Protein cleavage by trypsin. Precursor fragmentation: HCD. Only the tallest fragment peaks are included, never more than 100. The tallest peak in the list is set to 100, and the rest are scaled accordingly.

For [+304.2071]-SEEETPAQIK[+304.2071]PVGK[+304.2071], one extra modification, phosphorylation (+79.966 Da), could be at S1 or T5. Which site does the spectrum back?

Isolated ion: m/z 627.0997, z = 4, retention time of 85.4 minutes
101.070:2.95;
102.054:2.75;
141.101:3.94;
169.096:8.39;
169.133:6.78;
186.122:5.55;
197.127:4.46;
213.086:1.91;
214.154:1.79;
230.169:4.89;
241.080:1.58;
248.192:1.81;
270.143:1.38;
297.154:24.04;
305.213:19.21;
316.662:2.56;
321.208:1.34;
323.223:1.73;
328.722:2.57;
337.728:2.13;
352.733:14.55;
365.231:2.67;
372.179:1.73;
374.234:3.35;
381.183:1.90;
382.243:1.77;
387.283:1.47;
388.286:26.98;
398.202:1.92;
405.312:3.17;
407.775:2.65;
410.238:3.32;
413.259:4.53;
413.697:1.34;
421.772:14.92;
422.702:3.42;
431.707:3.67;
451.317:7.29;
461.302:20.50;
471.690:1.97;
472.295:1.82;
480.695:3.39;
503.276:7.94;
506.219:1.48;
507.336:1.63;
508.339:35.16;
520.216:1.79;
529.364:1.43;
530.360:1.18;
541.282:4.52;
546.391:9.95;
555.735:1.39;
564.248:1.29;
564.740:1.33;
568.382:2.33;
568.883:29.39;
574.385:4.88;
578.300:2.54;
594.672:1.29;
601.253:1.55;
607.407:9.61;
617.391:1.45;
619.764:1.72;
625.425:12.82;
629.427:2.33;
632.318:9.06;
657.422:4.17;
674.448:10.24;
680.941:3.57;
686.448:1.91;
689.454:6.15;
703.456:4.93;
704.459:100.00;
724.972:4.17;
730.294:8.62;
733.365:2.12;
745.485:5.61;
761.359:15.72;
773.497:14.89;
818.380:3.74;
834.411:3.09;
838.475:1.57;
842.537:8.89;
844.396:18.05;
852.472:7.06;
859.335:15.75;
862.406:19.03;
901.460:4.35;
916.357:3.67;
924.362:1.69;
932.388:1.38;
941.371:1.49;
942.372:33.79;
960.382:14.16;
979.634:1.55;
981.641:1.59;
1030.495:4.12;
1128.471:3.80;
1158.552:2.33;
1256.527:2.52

Ion evidence (b2 at 601.253, b3 at 730.294 and b4 at 859.335) fits S1, not T5. Site = S1; peptide = [+304.2071]-S[+79.9663]EEETPAQIK[+304.2071]PVGK[+304.2071].

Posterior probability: 99%
Peak assignments:
- imm. Q, 101.070
- imm. E, 102.054
- int. PA-CO, 141.101
- int. PA, 169.096
- int. PV-CO, 169.133
- int. PV, 197.127
- int. TPA, 270.143
- int. PAQ, 297.154
- tag ion, 305.213
- y4++, 352.733
- int. TPAQ, 398.202
- int. PAQI, 410.238
- y1, 451.317
- b2-H3PO4, 503.276
- y2, 508.339
- int. K[+304.2071]P, 530.360
- int. IK[+304.2071], 546.391
- y5++, 568.883
- b2, 601.253
- y3, 607.407
- y6++, 625.425
- int. K[+304.2071]PV, 629.427
- b3-H3PO4, 632.318
- int. QIK[+304.2071], 674.448
- y7-NH3++, 680.941
- y4-H2O, 686.448
- y7++, 689.454
- y4, 704.459
- y8++, 724.972
- b3, 730.294
- int. AQIK[+304.2071], 745.485
- b4-H3PO4, 761.359
- y9++, 773.497
- int. PAQIK[+304.2071], 842.537
- b10-H3PO4++, 852.472
- b4, 859.335
- b5-H3PO4, 862.406
- b10++, 901.460
- a5, 932.388
- b5-H2O, 942.372
- b5, 960.382
- b7-H3PO4, 1030.495
- b7, 1128.471
- b8-H3PO4, 1158.552
- b8, 1256.527